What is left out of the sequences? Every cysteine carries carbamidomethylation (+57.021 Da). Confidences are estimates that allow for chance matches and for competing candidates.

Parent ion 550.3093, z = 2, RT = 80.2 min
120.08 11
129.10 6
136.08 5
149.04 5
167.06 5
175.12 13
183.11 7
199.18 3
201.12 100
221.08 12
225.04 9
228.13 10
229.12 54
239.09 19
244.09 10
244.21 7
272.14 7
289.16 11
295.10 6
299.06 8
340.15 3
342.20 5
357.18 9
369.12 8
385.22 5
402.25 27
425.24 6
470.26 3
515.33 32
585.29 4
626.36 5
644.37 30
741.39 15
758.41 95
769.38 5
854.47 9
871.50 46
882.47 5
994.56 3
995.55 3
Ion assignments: 175.12 y1+ +R; 289.16 y2+ +N; 402.25 y3+ +L; 515.33 y4+ +I; 644.37 y5+ +E; 758.41 y6+ +N; 871.50 y7+ +L; 229.12 b2+ +DL; 342.20 b3+ +L; 585.29 b5+ +NE; 272.14 y2-NH3+; 385.22 y3-NH3+; 626.36 y5-H2O+; 741.39 y6-NH3+; 854.47 y7-NH3+; 201.12 a2+; 228.13 LN internal; 244.09 NE internal; 357.18 LNE internal; 470.26 LLNE internal
Putative IDs:
#1 DLLNEILNR (very strong)
Elemental formula: C47H82N14O16
Bonds covered: 7 of 8
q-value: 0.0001
Protein: Nucleoporin (EHI_098830, C4M876)
Taxon: Entamoeba histolytica
Residues whose order the peaks leave open: D1-L2

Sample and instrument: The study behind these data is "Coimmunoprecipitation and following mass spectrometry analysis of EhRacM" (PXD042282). organism=Entamoeba histolytica HM-1:IMSS. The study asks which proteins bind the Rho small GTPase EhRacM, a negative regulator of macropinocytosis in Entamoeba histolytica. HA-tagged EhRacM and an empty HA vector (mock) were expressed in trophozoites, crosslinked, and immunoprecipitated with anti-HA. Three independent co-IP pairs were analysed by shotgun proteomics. Sample conditions: strain: HM-1:IMSS; material: trophozoites; genotype: empty vector (pEhEx-HA mock); treatment: DSP crosslinking; medium: BIS medium; extract: anti-HA co-immunoprecipitation eluate. Proteins were cut into peptides with trypsin. The instrument in this experiment was Orbitrap Fusion Lumos.